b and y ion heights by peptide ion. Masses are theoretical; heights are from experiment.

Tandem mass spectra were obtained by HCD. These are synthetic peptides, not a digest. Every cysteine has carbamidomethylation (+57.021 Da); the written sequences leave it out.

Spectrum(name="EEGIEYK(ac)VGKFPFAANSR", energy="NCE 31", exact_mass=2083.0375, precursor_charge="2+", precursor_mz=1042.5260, data=[(175.119,40,"y1"),(259.092,20,"b2"),(262.151,20,"y2"),(316.114,100,"b3"),(376.194,50,"y3"),(429.198,70,"b4"),(447.231,60,"y4"),(518.268,60,"y5"),(558.241,60,"b5"),(665.337,20,"y6"),(682.378,70,"y12^2"),(721.304,20,"b6"),(762.389,599,"y7"),(763.909,150,"y13^2"),(819.414,20,"b14^2"),(828.431,130,"y14^2"),(884.973,20,"y15^2"),(891.409,70,"b7"),(909.458,440,"y8"),(913.483,140,"y16^2"),(978.005,20,"y17^2"),(990.478,40,"b8"),(1037.553,150,"y9"),(1094.574,999,"y10"),(1175.594,20,"b10"),(1193.643,529,"y11"),(1322.663,70,"b11"),(1363.748,250,"y12"),(1419.715,10,"b12"),(1526.811,150,"y13"),(1655.854,110,"y14")])

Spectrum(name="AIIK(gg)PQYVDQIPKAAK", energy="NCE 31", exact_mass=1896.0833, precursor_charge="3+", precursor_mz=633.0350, data=[(147.113,170,"y1"),(185.128,390,"b2"),(218.150,80,"y2"),(289.187,120,"y3"),(298.213,70,"b3"),(417.282,30,"y4"),(435.756,40,"y8^2"),(514.335,729,"y5"),(540.350,150,"b4"),(627.419,110,"y6"),(630.851,70,"y11^2"),(679.377,999,"y12^2"),(755.477,100,"y7"),(765.462,80,"b6"),(800.446,529,"y13^2"),(856.988,160,"y14^2"),(870.504,350,"y8"),(928.525,110,"b7"),(969.573,170,"y9"),(1132.636,170,"y10"),(1260.695,40,"y11"),(1357.747,240,"y12")])

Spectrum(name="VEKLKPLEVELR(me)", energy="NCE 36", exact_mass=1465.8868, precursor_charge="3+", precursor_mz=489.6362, data=[(189.135,180,"y1"),(229.118,120,"b2"),(302.219,150,"y2"),(357.213,20,"b3"),(431.261,200,"y3"),(435.258,120,"y7^2"),(470.297,30,"b4"),(499.306,140,"y8^2"),(530.330,290,"y4"),(619.895,90,"y10^2"),(659.372,310,"y5"),(684.417,70,"y11^2"),(772.456,130,"y6"),(869.509,999,"y7"),(997.604,110,"y8"),(1110.688,80,"y9")])

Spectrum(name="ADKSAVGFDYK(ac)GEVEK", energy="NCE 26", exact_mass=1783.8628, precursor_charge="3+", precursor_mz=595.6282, data=[(147.113,90,"y1"),(187.071,40,"b2"),(276.155,90,"y2"),(315.166,40,"b3"),(366.200,120,"y6^2"),(375.224,90,"y3"),(388.701,10,"b8^2"),(402.198,20,"b4"),(446.214,80,"b9^2"),(447.732,310,"y7^2"),(473.235,70,"b5"),(504.266,40,"y4"),(505.245,140,"y8^2"),(561.288,999,"y5"),(572.304,240,"b6"),(578.780,60,"y9^2"),(607.290,50,"y10^2"),(612.798,30,"b11^2"),(629.325,230,"b7"),(656.825,20,"y11^2"),(705.830,20,"b13^2"),(731.393,539,"y6"),(776.394,120,"b8"),(799.907,40,"y14^2"),(857.420,30,"y15^2"),(891.421,300,"b9"),(894.457,310,"y7"),(1009.484,320,"y8"),(1054.484,80,"b10"),(1156.552,20,"y9"),(1213.573,40,"y10")])

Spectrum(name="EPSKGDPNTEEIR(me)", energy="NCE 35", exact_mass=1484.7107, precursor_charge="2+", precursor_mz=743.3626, data=[(189.135,70,"y1"),(302.219,140,"y2"),(431.261,30,"y3"),(560.304,30,"y4"),(586.799,90,"y10^2"),(630.315,40,"y11^2"),(661.352,30,"y5"),(678.841,30,"y12^2"),(775.394,30,"y6"),(872.447,999,"y7"),(987.474,80,"y8"),(1044.496,340,"y9"),(1172.591,30,"y10"),(1259.623,30,"y11")])

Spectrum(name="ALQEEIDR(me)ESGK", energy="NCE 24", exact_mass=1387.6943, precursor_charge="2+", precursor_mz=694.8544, data=[(147.113,70,"y1"),(185.128,80,"b2"),(204.134,210,"y2"),(291.166,300,"y3"),(313.187,170,"b3"),(442.230,140,"b4"),(538.765,70,"y9^2"),(571.272,210,"b5"),(590.326,559,"y5"),(602.794,999,"y10^2"),(659.336,220,"y11^2"),(684.356,50,"b6"),(705.353,210,"y6"),(799.383,270,"b7"),(818.437,250,"y7"),(947.479,270,"y8"),(969.500,40,"b8"),(1076.522,460,"y9"),(1098.543,350,"b9"),(1185.575,240,"b10"),(1204.580,160,"y10"),(1242.596,150,"b11")])

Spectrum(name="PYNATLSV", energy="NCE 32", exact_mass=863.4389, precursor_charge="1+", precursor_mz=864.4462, data=[(205.118,60,"y2"),(261.123,410,"b2"),(375.166,999,"b3"),(446.203,579,"b4"),(547.251,250,"b5"),(660.335,80,"b6")])

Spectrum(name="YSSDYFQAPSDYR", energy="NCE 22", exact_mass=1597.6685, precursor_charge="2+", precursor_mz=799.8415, data=[(175.119,40,"y1"),(251.103,120,"b2"),(338.135,20,"b3"),(338.182,250,"y2"),(453.162,170,"b4"),(492.233,10,"y8^2"),(540.241,30,"y4"),(573.764,20,"y9^2"),(616.225,170,"b5"),(637.294,999,"y5"),(674.794,90,"y11^2"),(708.331,699,"y6"),(718.310,50,"y12^2"),(763.293,140,"b6"),(836.390,430,"y7"),(891.352,160,"b7"),(962.389,230,"b8"),(983.458,380,"y8"),(1146.521,110,"y9"),(1261.548,90,"y10"),(1348.580,80,"y11"),(1435.612,20,"y12")])

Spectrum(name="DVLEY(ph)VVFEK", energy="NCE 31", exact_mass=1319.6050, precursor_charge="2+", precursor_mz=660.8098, data=[(147.113,260,"y1"),(215.103,899,"b2"),(276.155,150,"y2"),(328.187,130,"b3"),(423.224,579,"y3"),(457.229,20,"b4"),(497.220,70,"y7^2"),(522.292,280,"y4"),(553.762,999,"y8^2"),(621.361,170,"y5"),(700.259,90,"b5"),(799.327,30,"b6"),(864.390,769,"y6"),(993.433,989,"y7"),(1106.517,859,"y8")])

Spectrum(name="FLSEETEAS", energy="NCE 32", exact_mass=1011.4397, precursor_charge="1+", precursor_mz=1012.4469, data=[(106.050,60,"y1"),(177.087,80,"y2"),(261.160,999,"b2"),(306.130,30,"y3"),(348.192,509,"b3"),(407.177,80,"y4"),(477.234,280,"b4"),(536.220,30,"y5"),(606.277,210,"b5"),(665.262,20,"y6"),(707.325,120,"b6"),(836.367,60,"b7")])

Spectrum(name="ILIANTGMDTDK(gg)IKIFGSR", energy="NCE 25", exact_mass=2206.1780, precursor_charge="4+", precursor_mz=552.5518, data=[(175.119,10,"y1"),(227.175,629,"b2"),(290.166,10,"y5^2"),(319.172,40,"y3"),(340.259,50,"b3"),(354.214,30,"y6^2"),(354.885,20,"y8^3"),(410.756,20,"y7^2"),(411.297,20,"b4"),(426.910,40,"y10^3"),(465.253,40,"y11^3"),(466.241,90,"y4"),(508.933,60,"y12^3"),(525.340,30,"b5"),(527.940,40,"y13^3"),(531.825,60,"y8^2"),(561.622,100,"y14^3"),(579.325,80,"y5"),(589.338,120,"y9^2"),(599.637,210,"y15^3"),(623.316,360,"y16^3"),(626.387,20,"b6"),(639.862,280,"y10^2"),(661.011,999,"y17^3"),(683.409,60,"b7"),(697.375,829,"y11^2"),(698.705,230,"y18^3"),(707.420,50,"y6"),(762.896,430,"y12^2"),(791.406,819,"y13^2"),(820.504,30,"y7"),(841.930,370,"y14^2"),(898.952,450,"y15^2"),(934.470,400,"y16^2")])

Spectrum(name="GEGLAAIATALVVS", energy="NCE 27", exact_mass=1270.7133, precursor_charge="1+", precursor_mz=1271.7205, data=[(244.093,50,"b3"),(428.214,101,"b5"),(499.251,494,"b6"),(612.335,686,"b7"),(660.393,40,"y7"),(683.372,596,"b8"),(784.420,545,"b9"),(855.457,999,"b10"),(968.541,757,"b11"),(1067.609,484,"b12"),(1166.678,161,"b13")])

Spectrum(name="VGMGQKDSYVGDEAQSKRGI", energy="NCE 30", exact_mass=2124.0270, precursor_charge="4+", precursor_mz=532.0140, data=[(157.097,92,"b2"),(345.224,19,"y3"),(380.227,92,"y7^2"),(444.749,166,"y8^2"),(473.319,19,"y4"),(502.262,92,"y9^2"),(530.773,814,"y10^2"),(551.613,37,"y15^3"),(560.352,111,"y5"),(580.307,351,"y11^2"),(613.306,259,"y17^3"),(656.986,296,"y18^3"),(661.839,55,"y12^2"),(675.993,999,"y19^3"),(688.410,111,"y6"),(705.355,74,"y13^2"),(759.447,74,"y7"),(762.868,92,"y14^2"),(803.372,74,"b8"),(826.916,92,"y15^2"),(888.490,19,"y8"),(919.456,55,"y17^2"),(966.435,130,"b9"),(1060.538,74,"y10")])